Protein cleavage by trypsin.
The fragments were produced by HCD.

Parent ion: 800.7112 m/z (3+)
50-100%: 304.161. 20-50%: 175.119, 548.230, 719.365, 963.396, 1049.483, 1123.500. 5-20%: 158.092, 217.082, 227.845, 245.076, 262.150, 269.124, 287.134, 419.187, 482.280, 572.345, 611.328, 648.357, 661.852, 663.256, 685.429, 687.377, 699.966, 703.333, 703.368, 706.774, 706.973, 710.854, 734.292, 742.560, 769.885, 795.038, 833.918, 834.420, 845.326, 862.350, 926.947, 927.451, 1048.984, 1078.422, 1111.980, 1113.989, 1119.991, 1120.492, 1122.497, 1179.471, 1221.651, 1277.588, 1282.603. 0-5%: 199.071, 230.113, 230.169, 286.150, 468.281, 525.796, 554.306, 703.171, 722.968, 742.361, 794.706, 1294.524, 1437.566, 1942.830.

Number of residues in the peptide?
A total of 19 residues.

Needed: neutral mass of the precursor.
(m/z − 1.00728) × 3 = 2399.112 Da.

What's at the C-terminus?
It is arginine (R).

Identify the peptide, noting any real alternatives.
[TMTpro]-RQLSSSSGNTDTQADEDER, probability 0.99

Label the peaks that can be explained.
175.119 y1 +R, 304.161 y2 +E, 419.187 y3 +D, 548.230 y4 +E, 663.256 y5 +D, 734.292 y6 +A, 862.350 y7 +Q, 963.396 y8 +T, 1078.422 y9 +D, 1179.471 y10 +T, 1437.566 y13 +SGN, 482.280 b6++, 525.796 b7++ +S, 554.306 b8++ +G, 1221.651 b9 +N, 611.328 b9++, 661.852 b10++ +T, 719.365 b11++ +D, 769.885 b12++ +T, 833.918 b13++ +Q, 926.947 b15++ +AD, 1048.984 b17++ +ED, 158.092 y1-NH3, 286.150 y2-H2O, 287.134 y2-NH3, 845.326 y7-NH3, 572.345 b2-NH3, 685.429 b3-NH3, 710.854 b11-NH3++, 794.706 p-H2O+++, 795.038 p-NH3+++, 199.071 int(TD-H2O), 217.082 int(TD), 230.113 int(TQ), 245.076 int(DE), 834.420 b13++ isotope

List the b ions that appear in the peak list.
b6, b7, b8, b9, b10, b11, b12, b13, b15 and b17.

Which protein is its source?
CAP-Gly domain-containing linker protein 1 (CLIP1, P30622), residues 1299 to 1317.

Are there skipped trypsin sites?
After R1; 1 in total.

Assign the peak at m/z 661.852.
m/z 661.852 corresponds to b10++, i.e. the first 10 residues (RQLSSSSGNT), charge 2+.